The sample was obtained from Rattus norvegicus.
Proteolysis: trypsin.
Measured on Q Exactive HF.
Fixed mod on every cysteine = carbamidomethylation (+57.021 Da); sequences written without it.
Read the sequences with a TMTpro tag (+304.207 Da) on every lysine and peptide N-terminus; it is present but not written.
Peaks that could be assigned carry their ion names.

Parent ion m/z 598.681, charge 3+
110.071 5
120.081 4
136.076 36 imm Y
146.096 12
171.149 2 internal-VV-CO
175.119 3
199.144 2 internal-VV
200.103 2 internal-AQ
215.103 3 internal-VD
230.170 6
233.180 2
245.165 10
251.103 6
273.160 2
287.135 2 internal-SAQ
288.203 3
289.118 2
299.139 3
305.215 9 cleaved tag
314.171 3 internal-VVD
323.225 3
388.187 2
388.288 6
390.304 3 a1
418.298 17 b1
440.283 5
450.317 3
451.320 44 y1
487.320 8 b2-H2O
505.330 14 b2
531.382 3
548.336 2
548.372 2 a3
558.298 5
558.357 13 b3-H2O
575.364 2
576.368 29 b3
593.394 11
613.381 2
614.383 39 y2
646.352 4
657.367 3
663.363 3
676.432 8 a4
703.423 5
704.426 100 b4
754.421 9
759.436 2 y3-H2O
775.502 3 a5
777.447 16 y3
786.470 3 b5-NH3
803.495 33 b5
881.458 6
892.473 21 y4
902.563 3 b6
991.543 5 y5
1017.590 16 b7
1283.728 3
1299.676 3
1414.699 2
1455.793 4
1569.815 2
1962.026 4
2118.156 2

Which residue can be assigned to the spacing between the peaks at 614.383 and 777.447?
The spacing of 163.064 matches tyrosine (Y), whose residue mass is 163.063.

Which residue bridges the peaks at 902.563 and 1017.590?
The spacing of 115.027 matches aspartate (D), whose residue mass is 115.027.

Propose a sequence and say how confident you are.
ISAQVVDYYK, 0.99

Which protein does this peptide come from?
Tyrosine-protein phosphatase non-receptor type 23 (Ptpn23, O88902), residues 31 to 40.